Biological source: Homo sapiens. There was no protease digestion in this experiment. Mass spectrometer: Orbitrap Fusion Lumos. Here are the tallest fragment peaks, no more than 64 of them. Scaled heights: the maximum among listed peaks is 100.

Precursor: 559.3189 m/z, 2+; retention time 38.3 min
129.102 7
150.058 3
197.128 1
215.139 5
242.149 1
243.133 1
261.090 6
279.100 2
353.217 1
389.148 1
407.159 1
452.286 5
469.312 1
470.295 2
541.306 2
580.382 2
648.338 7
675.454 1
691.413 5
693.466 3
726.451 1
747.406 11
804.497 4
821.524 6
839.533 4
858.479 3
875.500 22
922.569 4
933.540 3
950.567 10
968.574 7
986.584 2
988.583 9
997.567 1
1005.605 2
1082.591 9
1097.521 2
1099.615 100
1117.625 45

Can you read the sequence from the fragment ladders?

The neutral mass calculated from the precursor m/z 559.3189 and charge 2+ is 1116.623 Da.

Reading from the C-terminal end, the y series starts at water plus a proton (19.018):
y1 150.058: +131.040 = M
y2 279.100: +129.042 = E
y3 407.159: +128.059 = Q
y5 648.338: +241.179 = possibly K + L/I
y6 747.406: +99.068 = V
y7 875.500: +128.094 = K
y8 988.583: +113.083 = L/I
Mass difference, last y ion to MH+: 129.05 = E

The b series is read from the N-terminus and starts from a proton (1.007):
b2 243.133: +242.126 = possibly E + L/I, or K + N
b4 470.295: +227.162 = possibly K + V
b ion 839.533: +369.238 = unidentified residues
b ion 968.574: +129.041 = E
(MH+ - H2O) less the final b ion: 131.05 = M

Result: ELKV(241.179 Da)QEM, incomplete where a mass is shown. I and L are not distinguished.

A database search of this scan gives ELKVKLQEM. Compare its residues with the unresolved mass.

KL weighs 241.179, for the gap of 241.179.
Whole peptide: calculated 1116.621 Da, measured 1116.623.

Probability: 99%
Assignments: 150.058 is y1, 279.100 is y2, 407.159 is y3, 648.338 is y5, 747.406 is y6, 875.500 is y7, 988.583 is y8, 243.133 is b2, 470.295 is b4, 839.533 is b7, 968.574 is b8, 261.090 is y2-H2O, 389.148 is y3-H2O, 858.479 is y7-NH3, 353.217 is b3-H2O, 452.286 is b4-H2O, 580.382 is b5-H2O, 693.466 is b6-H2O, 821.524 is b7-H2O, 950.567 is b8-H2O, 215.139 is a2, 1117.625 is parent, 469.312 is int VKLQ